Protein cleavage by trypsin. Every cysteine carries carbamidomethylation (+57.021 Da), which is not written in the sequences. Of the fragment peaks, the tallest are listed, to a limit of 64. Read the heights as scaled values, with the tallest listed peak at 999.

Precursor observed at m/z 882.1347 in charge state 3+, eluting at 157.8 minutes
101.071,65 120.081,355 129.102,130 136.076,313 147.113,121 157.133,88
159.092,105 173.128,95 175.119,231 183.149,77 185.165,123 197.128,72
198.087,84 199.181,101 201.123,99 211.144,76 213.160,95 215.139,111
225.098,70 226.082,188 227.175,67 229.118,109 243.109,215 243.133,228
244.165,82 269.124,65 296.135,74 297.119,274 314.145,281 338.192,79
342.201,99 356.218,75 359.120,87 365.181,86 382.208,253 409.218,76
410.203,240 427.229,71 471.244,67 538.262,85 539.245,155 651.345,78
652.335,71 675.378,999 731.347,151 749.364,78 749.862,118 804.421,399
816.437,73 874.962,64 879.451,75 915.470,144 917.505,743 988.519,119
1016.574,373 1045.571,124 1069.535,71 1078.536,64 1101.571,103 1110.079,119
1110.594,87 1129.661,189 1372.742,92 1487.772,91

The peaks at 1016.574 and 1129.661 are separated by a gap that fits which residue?
Measured gap 113.087 versus residue mass 113.084: a match to leucine or isoleucine (L/I).

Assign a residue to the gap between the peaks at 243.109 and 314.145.
They sit 71.036 apart, and that matches alanine (A) (residue mass 71.037).

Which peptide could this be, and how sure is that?
1. QNAIELLDLFDNEIVLEPSSTKR (0.99)

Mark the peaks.
101.071  a1+
120.081  imm. F
175.119  y1+
185.165  IV-CO internal
199.181  LL-CO internal
201.123  LD-CO internal
213.160  IV internal
215.139  IE-CO internal
225.098  b2-H2O+
226.082  b2-NH3+
227.175  LL internal
229.118  LD internal
243.109  b2+
243.133  IE internal
296.135  b3-H2O+
297.119  b3-NH3+
314.145  b3+
338.192  y6++
342.201  LLD internal
356.218  IEL internal
359.120  DNE internal
409.218  b4-H2O+
410.203  b4-NH3+
427.229  b4+
471.244  ELLD internal
538.262  b5-H2O+
539.245  b5-NH3+
651.345  b6-H2O+
652.335  b6-NH3+
675.378  y6+
804.421  y7+
879.451  b8-H2O+
917.505  y8+
988.519  y17++
1016.574  y9+
1129.661  y10+
1372.742  y12+
1487.772  y13+